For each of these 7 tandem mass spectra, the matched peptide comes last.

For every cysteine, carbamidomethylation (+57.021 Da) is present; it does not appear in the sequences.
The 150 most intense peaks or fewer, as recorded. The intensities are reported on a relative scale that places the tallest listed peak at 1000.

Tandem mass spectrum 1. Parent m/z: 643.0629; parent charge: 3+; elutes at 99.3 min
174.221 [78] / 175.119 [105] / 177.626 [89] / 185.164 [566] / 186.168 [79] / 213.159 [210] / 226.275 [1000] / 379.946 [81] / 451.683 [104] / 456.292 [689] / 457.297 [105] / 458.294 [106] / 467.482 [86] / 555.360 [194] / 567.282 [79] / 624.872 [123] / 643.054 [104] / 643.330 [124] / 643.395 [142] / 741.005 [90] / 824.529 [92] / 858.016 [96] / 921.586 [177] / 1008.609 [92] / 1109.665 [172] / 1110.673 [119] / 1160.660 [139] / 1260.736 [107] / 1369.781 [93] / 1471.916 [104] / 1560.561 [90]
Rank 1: LVELLLHTSPGVLVPALR (prob. 99%)
Peaks accounted for: 456.292 is y(4) | 185.164 is a(2) | 213.159 is b(2) | 555.360 is y(5) | 921.586 is y(9) | 1109.665 is y(11) | 1160.660 is b(11) | 1110.673 is y(11) iso1 | 457.297 is y(4) iso1 | 175.119 is y(1) | 858.016 is y(16)^2 | 824.529 is y(8) | 1008.609 is y(10) | 186.168 is a(2) iso1

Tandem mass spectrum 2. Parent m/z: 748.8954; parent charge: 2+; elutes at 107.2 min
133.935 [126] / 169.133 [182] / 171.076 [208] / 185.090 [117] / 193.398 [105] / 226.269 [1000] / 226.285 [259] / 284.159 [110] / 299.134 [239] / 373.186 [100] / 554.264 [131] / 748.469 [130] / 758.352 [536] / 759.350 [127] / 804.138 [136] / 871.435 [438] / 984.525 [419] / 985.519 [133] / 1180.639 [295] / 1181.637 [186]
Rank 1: GATSPVLLGFFMEK (prob. 90%)
Peaks accounted for: 758.352 is y(6) | 871.435 is y(7) | 984.525 is y(8) | 1180.639 is y(10) | 299.134 is b(4)-18 | 1181.637 is y(10) iso1 | 554.264 is y(4) | 759.350 is y(6) iso1 | 185.090 is internal-SP | 284.159 is internal-SPV

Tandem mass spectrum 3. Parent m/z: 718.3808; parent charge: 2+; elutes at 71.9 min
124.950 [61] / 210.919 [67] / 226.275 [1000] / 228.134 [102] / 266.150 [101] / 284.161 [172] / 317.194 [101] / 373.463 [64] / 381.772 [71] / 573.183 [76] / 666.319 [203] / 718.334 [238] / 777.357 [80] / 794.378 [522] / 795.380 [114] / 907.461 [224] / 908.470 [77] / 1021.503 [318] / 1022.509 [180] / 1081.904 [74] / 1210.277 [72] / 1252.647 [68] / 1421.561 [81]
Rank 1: LSTLNIQAYDAAR (prob. 90%)
Peaks accounted for: 794.378 is y(7) | 1021.503 is y(9) | 907.461 is y(8) | 666.319 is y(6) | 1022.509 is y(9) iso1 | 284.161 is b(3)-18 | 795.380 is y(7) iso1 | 228.134 is internal-LN | 317.194 is y(3) | 777.357 is y(7)-17 | 908.470 is y(8) iso1

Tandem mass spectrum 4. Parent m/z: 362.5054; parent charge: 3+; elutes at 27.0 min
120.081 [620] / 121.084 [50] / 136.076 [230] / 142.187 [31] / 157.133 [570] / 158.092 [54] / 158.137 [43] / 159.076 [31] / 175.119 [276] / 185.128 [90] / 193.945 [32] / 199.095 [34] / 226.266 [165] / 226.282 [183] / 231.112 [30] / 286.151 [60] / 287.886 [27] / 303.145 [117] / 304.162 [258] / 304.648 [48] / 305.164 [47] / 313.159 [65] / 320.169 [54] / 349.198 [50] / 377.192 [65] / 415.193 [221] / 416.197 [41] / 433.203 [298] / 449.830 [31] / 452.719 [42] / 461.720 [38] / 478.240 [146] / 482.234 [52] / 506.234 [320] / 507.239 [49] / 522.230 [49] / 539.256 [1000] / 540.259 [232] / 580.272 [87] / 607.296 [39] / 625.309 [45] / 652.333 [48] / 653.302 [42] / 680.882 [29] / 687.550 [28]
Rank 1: YRGEFEER (prob. 99%)
Peaks accounted for: 120.081 is imm(F) | 506.234 is b(4) | 433.203 is y(3) | 175.119 is y(1) | 304.162 is y(2) | 136.076 is imm(Y) | 415.193 is y(3)-18 | 478.240 is a(4) | 303.145 is b(2)-17 | 580.272 is y(4) | 377.192 is b(3) | 286.151 is y(2)-18 | 320.169 is b(2) | 158.092 is y(1)-17 | 121.084 is imm(F) iso1 | 349.198 is a(3) | 507.239 is b(4) iso1 | 305.164 is y(2) iso1 | 625.309 is a(5) | 653.302 is b(5) | 452.719 is y(7)-18^2 | 416.197 is y(3)-18 iso1 | 461.720 is y(7)^2

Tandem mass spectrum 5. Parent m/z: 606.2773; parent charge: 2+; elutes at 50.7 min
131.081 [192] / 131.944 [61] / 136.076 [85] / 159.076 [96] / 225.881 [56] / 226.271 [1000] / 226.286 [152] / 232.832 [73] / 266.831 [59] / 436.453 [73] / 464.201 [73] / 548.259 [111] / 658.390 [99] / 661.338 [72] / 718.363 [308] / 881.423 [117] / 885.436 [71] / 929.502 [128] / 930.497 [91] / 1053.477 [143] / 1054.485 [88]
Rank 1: SAGDYGLGCGVR (prob. 90%)
Peaks accounted for: 718.363 is y(7) | 131.081 is a(2) | 1053.477 is y(10) | 881.423 is y(8) | 548.259 is y(5) | 159.076 is b(2) | 1054.485 is y(10) iso1 | 136.076 is imm(Y) | 661.338 is y(6)

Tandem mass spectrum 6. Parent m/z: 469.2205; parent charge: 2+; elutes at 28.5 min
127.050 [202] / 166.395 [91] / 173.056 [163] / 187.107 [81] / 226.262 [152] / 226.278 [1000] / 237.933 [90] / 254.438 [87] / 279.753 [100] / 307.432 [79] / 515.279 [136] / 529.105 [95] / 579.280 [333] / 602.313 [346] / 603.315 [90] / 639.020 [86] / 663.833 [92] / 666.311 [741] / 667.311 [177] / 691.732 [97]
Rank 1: GDVSGLM[Oxidation]DK (prob. 90%)
Peaks accounted for: 666.311 is y(6) | 602.313 is y(6)-64 | 579.280 is y(5) | 667.311 is y(6) iso1 | 173.056 is b(2) | 515.279 is y(5)-64 | 603.315 is y(6)-64 iso1

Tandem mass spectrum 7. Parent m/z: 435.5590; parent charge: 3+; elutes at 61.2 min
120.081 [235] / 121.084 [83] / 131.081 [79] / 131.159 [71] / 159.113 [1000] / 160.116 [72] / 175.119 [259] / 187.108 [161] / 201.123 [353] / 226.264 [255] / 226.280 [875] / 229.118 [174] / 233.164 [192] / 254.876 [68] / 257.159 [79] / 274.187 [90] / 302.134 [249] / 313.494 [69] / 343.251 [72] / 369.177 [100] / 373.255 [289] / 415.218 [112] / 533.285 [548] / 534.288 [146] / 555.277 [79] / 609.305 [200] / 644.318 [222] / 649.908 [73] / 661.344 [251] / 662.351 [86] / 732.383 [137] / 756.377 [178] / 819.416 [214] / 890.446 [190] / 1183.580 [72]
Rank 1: SVDLASAQCVVR (prob. 99%)
Peaks accounted for: 159.113 is a(2) | 533.285 is y(4) | 201.123 is internal-DL-28 | 373.255 is y(3) | 175.119 is y(1) | 661.344 is y(5) | 302.134 is b(3) | 644.318 is b(7) | 819.416 is y(7) | 890.446 is y(8) | 229.118 is internal-DL | 187.108 is b(2) | 534.288 is y(4) iso1 | 732.383 is y(6) | 415.218 is b(4) | 274.187 is y(2) | 662.351 is y(5) iso1 | 257.159 is y(2)-17 | 555.277 is b(6)-18 | 160.116 is a(2) iso1

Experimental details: Organisms in this study: Synechocystis sp. PCC 6803 and Chlamydomonas reinhardtii. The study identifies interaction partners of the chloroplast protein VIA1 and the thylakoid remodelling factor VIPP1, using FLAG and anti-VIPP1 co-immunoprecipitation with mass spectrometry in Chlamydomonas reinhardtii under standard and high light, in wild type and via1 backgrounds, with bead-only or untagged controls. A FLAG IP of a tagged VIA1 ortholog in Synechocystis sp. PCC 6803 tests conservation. The protease used was trypsin. Fragmentation = HCD.